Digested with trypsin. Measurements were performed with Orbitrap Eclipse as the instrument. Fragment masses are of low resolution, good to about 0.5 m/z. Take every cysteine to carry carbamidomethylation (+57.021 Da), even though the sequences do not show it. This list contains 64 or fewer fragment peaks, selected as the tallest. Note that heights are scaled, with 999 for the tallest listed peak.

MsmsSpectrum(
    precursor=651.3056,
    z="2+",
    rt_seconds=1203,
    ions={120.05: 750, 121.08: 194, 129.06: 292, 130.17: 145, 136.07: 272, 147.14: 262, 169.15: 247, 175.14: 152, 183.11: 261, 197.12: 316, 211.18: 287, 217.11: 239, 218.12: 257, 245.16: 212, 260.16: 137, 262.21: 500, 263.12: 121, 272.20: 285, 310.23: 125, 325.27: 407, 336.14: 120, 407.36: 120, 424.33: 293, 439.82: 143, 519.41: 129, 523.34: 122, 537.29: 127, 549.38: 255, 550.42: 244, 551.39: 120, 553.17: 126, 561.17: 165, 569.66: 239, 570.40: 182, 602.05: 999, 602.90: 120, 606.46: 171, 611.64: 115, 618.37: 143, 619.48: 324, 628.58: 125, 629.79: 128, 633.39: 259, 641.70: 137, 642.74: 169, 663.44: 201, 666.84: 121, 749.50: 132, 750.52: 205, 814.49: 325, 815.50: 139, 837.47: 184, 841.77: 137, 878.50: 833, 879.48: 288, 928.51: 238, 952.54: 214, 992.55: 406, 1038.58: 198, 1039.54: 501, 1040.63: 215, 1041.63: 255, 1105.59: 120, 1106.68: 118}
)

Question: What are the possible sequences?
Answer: VPLNPQM(ox)DEDK
ID confidence: 0.99

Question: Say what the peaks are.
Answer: 147.14 [y1], 169.15 [a2], 197.12 [b2], 245.16 [y2-NH3], 262.21 [y2], 310.23 [b3], 407.36 [b4-NH3], 424.33 [b4], 439.82 [y7++], 602.05 [y10++], 878.50 [y7], 879.48 [y7 isotope], 992.55 [y8], 1105.59 [y9]

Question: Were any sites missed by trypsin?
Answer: No site was missed.